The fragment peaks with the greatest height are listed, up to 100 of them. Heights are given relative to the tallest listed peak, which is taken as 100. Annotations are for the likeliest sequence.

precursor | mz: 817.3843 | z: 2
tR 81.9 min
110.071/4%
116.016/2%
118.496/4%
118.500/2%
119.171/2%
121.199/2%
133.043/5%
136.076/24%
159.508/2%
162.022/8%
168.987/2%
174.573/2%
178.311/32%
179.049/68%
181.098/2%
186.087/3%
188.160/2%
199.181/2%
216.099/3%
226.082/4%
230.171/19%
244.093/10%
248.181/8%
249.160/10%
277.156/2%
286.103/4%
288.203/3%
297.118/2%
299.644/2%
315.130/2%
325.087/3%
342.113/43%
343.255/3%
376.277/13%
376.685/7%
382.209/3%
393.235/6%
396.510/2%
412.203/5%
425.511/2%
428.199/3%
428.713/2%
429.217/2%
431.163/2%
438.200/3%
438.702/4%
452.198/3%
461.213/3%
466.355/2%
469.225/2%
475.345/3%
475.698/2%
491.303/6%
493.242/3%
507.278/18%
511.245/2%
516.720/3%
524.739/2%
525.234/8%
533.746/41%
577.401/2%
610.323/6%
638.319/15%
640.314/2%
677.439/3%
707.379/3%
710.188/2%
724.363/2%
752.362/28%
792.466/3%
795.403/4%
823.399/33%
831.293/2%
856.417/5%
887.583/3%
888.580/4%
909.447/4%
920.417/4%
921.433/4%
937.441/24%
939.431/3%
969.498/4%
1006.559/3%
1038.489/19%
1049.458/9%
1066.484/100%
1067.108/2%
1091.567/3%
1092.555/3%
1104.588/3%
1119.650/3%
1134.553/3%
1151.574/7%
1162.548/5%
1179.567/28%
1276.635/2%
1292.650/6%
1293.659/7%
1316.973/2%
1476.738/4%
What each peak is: 179.049 (y1+); 342.113 (y2+); 393.235 (b1+); 507.278 (b2+); 638.319 (b3+); 752.362 (b4+); 823.399 (b5+); 937.441 (b6+); 1066.484 (b7+); 1179.567 (b8+); 1292.650 (b9+); 920.417 (b6-NH3+); 1049.458 (b7-NH3+); 1162.548 (b8-NH3+); 610.323 (a3+); 724.363 (a4+); 795.403 (a5+); 909.447 (a6+); 1038.489 (a7+); 1151.574 (a8+); 186.087 (int. NA); 216.099 (int. NE-CO); 226.082 (int. NE-H2O); 244.093 (int. NE); 249.160 (int. LY-CO); 277.156 (int. LY); 297.118 (int. ANE-H2O); 315.130 (int. ANE); 133.043 (imm(C(cam))); 136.076 (imm(Y)); 230.171 (intact tag); 1293.659 (b9+ 13C)
Putative peptide: (tmt)-YNMNANEILYC(cam)
Posterior probability: 99%
Mods: a TMT 6/10/11-plex tag on the N-terminus and carbamidomethylation on C11 | Chemical formula: C68[13C]4H109N16[15N]O22S2 | Monoisotopic mass: 1632.7479 Da | Precursor error: +3.8 ppm | Share of listed intensity explained: 64% | Bonds covered: 10 of 10 | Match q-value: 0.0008 | Order not shown by the fragments: none

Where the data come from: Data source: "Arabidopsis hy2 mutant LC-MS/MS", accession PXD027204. Taxonomy: Arabidopsis thaliana. The sample: strain: Col-4; material: seedlings; genotype: wild type; medium: half-strength Murashige and Skoog, 1% sucrose, agar; fraction: 5. Digestion enzyme: trypsin. The spectra come from Orbitrap Fusion Lumos, and fragmentation was by HCD.